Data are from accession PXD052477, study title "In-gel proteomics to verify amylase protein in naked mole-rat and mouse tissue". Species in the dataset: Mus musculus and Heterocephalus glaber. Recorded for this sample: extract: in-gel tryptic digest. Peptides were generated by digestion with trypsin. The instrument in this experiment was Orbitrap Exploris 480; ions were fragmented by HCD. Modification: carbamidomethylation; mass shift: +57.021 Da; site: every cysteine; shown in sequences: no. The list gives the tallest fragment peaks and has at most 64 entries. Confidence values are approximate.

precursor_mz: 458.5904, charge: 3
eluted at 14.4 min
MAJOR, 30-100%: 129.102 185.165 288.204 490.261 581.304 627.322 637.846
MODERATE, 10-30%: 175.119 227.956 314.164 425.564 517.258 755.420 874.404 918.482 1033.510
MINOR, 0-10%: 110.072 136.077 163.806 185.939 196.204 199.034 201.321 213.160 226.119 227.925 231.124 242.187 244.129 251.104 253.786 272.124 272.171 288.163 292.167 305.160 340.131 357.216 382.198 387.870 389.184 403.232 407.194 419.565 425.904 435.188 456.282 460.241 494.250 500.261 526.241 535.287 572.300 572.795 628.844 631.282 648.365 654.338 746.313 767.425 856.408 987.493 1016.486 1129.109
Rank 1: VLKDYKHSDLR
Certainty: 99%
Modifications: none
Chemical formula: C61H100N18O18
Backbone bonds with an ion: 10 of 10
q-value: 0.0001
Measured neutral mass: 1372.749 Da
Residues whose order the peaks leave open: none
Ion assignments: 110.07: immonium H, 136.08: immonium Y, 175.12: y1, 185.17: a2, 213.16: b2, 242.19: internal-LK, 244.13: internal-KD, 288.20: y2, 292.17: internal-YK, 305.16: y5-H2O²⁺, 314.16: y5²⁺, 357.22: internal-LKD, 387.87: y9³⁺, 403.23: y3, 407.19: internal-KDY, 425.56: y10³⁺, 456.28: b4, 490.26: y4, 517.26: y8²⁺, 535.29: internal-KDYK, 572.30: y9-H2O²⁺, 572.80: y9-NH3²⁺, 581.30: y9²⁺, 627.32: y5, 628.84: y10-H2O²⁺, 637.85: y10²⁺, 755.42: y6, 918.48: y7, 1016.49: y8-NH3, 1033.51: y8